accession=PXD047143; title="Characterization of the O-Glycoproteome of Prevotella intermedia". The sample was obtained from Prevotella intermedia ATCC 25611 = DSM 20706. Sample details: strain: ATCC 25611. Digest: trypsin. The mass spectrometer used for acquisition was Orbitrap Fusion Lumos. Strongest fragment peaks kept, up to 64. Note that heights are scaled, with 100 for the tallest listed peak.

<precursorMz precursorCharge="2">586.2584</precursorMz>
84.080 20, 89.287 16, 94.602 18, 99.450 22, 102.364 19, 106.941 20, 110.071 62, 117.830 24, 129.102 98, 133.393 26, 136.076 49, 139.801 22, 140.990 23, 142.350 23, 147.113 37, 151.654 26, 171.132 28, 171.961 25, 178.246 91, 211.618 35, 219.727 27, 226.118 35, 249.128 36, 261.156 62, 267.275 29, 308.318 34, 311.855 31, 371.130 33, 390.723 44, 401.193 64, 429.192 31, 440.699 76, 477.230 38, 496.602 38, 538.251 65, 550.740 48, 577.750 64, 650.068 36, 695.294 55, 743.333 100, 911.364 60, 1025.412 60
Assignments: 84.08: Imm-K-NH3, 110.07: Imm-H, 129.10: y1-H2O, 136.08: Imm-Y, 147.11: y1, 261.16: y2, 401.19: a4, 429.19: b4, 440.70: y7(2+), 477.23: y4, 550.74: y9(2+), 577.75: parent-NH3(2+), 695.29: b6, 743.33: y6, 911.36: b8, 1025.41: b9
Matches: {"AGYHHESENK": "99%"}
Mods: none
Calculated monoisotopic mass: 1170.5054 Da
Precursor error: -2.7 ppm
Bonds covered: 6 of 9
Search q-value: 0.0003
Measured neutral mass: 1170.502 Da